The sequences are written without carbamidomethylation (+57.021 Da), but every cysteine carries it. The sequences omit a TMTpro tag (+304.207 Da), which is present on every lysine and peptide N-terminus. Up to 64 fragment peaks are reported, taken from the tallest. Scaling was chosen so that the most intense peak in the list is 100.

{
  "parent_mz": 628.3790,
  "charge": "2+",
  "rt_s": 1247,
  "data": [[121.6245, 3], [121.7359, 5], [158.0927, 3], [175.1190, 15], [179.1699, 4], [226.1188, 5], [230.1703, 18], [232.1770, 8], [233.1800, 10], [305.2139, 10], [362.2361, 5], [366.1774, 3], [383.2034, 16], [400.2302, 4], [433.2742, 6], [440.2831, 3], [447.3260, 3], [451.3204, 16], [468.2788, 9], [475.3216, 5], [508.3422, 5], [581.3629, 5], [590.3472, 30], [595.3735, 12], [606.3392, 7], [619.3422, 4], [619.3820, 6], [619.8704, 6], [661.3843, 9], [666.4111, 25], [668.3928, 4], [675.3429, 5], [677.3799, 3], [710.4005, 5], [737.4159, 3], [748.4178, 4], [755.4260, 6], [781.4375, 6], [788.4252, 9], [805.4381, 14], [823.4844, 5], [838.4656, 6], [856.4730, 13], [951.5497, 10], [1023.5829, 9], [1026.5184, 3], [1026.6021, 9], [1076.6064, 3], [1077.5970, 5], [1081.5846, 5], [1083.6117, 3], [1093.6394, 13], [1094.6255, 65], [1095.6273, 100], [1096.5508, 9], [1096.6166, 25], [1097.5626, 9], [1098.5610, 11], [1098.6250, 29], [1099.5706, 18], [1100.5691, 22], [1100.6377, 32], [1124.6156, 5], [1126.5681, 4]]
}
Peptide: GALDSGK
Estimated confidence: highly likely
Molecular formula: C42[13C]14H96N10[15N]4O17
Precursor mass error: +0.4 ppm
Matched intensity: 13%
Cleavages seen: 6 of 6
From protein: BCL-6 corepressor-like protein 1 (Bcorl1, A2AQH4)
Position in protein: 1165-1171
Neutral mass: 1254.743 Da
Order taken from the database: none
Fragment assignments: y1 (451.3204) | y2 (508.3422) | y3 (595.3735) | y4 (710.4005) | y5 (823.4844) | b1 (362.2361) | b2 (433.2742) | b4 (661.3843) | b5 (748.4178) | b6 (805.4381) | prec-NH3^2 (619.8704) | cleaved tag (305.2139)

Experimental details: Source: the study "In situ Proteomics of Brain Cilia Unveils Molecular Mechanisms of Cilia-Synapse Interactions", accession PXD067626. Sample origin: Mus musculus. The sample: extract: streptavidin-enriched biotinylated proteins; fraction: fraction 6. For digestion, trypsin was used. Precursor fragmentation: HCD.